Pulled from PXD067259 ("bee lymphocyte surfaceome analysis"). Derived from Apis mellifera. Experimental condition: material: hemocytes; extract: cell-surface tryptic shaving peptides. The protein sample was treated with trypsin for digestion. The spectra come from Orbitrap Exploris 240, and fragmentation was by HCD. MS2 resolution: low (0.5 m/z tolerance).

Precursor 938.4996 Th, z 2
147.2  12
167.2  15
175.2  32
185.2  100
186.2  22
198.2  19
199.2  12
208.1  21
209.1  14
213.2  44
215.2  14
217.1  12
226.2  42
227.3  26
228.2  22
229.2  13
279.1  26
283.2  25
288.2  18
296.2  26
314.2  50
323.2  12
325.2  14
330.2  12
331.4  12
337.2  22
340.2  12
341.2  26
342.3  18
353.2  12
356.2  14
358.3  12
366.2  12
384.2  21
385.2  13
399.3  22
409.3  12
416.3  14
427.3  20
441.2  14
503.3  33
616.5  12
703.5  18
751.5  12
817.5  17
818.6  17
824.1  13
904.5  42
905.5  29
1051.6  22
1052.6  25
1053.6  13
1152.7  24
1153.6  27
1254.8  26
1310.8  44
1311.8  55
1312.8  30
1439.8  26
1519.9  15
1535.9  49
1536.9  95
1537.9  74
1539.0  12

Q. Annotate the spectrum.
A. 175.2 = y(1), 288.2 = y(2), 416.3 = y(3), 503.3 = y(4), 616.5 = y(5), 703.5 = y(6), 817.5 = y(7), 904.5 = y(8), 1051.6 = y(9), 1152.7 = y(10), 1310.8 = y(12), 1535.9 = y(14), 213.2 = b(2), 341.2 = b(3), 399.3 = y(3)-NH3, 323.2 = b(3)-H2O, 185.2 = a(2), 905.5 = y(8) 13C

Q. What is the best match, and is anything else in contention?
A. LVQPQGTTFSNSISQLR 99%

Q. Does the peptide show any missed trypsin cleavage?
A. Zero.

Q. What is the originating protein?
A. Hexamerin 110 (Hex110, A0A7M6UMR7), residues 85 to 101.

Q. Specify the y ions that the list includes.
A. y1, y2, y3, y4, y5, y6, y7, y8, y9, y10, y12 and y14.

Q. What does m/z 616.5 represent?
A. m/z 616.5 = y(5); the last 5 residues (ISQLR), charge 1+.